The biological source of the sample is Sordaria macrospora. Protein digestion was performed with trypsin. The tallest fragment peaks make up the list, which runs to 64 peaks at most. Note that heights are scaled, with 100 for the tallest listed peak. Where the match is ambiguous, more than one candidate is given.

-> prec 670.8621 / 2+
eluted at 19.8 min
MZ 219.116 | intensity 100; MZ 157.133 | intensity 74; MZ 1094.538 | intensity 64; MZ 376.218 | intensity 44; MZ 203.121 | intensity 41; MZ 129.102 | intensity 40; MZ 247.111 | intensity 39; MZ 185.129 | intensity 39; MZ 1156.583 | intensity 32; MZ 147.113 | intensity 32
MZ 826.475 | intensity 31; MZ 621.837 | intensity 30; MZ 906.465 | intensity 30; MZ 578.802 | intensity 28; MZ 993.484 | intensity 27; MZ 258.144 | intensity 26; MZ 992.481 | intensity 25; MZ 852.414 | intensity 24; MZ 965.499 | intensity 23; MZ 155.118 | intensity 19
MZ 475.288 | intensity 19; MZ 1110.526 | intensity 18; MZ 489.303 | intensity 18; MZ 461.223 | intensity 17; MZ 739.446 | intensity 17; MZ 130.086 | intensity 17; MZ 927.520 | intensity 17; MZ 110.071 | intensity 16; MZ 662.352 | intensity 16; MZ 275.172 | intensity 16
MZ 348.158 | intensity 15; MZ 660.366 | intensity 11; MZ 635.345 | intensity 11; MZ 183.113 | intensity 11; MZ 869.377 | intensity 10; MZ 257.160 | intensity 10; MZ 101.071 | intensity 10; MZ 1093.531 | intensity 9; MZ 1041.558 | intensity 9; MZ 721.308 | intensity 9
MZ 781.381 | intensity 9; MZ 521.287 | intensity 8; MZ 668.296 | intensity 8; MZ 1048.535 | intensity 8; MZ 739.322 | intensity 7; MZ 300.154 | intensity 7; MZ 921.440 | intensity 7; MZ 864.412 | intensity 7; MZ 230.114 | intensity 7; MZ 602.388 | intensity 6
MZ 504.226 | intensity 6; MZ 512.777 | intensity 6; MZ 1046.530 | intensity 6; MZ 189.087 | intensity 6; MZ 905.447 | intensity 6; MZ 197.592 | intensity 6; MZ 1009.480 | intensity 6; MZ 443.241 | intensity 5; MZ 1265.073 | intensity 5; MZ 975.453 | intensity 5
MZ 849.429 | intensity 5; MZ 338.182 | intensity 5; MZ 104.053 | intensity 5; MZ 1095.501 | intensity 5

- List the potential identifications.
  ALDNTSHLITQK 99%

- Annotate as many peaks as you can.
  * 101.071 = immonium Q
* 110.071 = immonium H
* 129.102 = y1-18
* 130.086 = y1-17
* 147.113 = y1
* 157.133 = a2
* 185.129 = b2
* 189.087 = int(TS)
* 230.114 = int(TQ)
* 257.160 = y2-18
* 258.144 = y2-17
* 275.172 = y2
* 300.154 = b3
* 338.182 = int(SHL)
* 376.218 = y3
* 489.303 = y4
* 512.777 = y9-17(2+)
* 521.287 = y9(2+)
* 578.802 = y10(2+)
* 602.388 = y5
* 635.345 = y11(2+)
* 662.352 = parent-17(2+)
* 739.446 = y6
* 826.475 = y7
* 852.414 = b8
* 927.520 = y8
* 965.499 = b9
* 1041.558 = y9
* 1048.535 = b10-18
* 1156.583 = y10
Another precursor seems to contribute: M[+15.9949]VTSGGMGQSLQK/2 at m/z 670.32, with b2 247.111, b3 348.158, y4 475.288, y6 660.366, y9 905.447, y10 992.481, y11 1093.531